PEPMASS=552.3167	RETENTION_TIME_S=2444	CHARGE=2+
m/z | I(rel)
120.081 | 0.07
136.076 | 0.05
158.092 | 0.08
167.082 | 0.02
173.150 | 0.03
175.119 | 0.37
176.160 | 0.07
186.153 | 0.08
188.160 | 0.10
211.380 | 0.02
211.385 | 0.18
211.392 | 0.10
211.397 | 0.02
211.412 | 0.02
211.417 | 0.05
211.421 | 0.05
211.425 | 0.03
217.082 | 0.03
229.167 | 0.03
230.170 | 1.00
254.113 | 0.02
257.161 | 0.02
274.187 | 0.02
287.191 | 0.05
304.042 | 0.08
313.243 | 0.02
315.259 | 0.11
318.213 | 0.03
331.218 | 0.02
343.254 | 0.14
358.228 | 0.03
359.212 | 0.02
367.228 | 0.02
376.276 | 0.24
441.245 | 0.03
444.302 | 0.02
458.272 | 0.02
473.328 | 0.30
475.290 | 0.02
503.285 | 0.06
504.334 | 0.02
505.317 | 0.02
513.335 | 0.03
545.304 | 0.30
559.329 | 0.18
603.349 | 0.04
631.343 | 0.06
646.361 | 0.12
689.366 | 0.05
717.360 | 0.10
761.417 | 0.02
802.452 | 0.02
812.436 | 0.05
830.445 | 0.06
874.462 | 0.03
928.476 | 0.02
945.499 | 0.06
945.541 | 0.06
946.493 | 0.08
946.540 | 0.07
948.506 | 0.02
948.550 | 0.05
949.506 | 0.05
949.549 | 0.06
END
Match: (tmt)-ITDSPSVR, 0.98
Elemental formula: C44[13C]4H83N12[15N]O16
Calculated monoisotopic mass: 1102.6185 Da
Error: +0.3 ppm
Matched intensity: 49%
Bond coverage: 6 of 7
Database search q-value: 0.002
Protein: Ankyrin-1 (Ank1, Q02357)
Position in protein: 1672-1679
Organism: Mus musculus
Precursor neutral mass: 1102.619 Da
Interpreted peaks: 158.092 (y1-NH3) | 175.119 (y1) | 230.170 (cleaved tag) | 257.161 (y2-NH3) | 274.187 (y2) | 315.259 (a1) | 343.254 (b1) | 441.245 (y4-NH3) | 444.302 (b2) | 458.272 (y4) | 545.304 (y5) | 559.329 (b3) | 646.361 (b4) | 802.452 (a6) | 812.436 (b6-H2O) | 830.445 (b6)

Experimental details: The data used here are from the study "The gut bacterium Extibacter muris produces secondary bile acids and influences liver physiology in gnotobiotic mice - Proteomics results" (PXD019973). Source organism: Mus musculus. Mice were colonized from birth with the minimal microbiota Oligo-MM with or without Extibacter muris and fed a low-fat or high-fat diet for eight weeks. Liver proteomes were measured by TMT-labelled untargeted proteomics to assess the effect of E. muris colonization. Sample conditions: material: liver. Cleavage enzyme: trypsin. For these measurements the instrument was Q Exactive HF.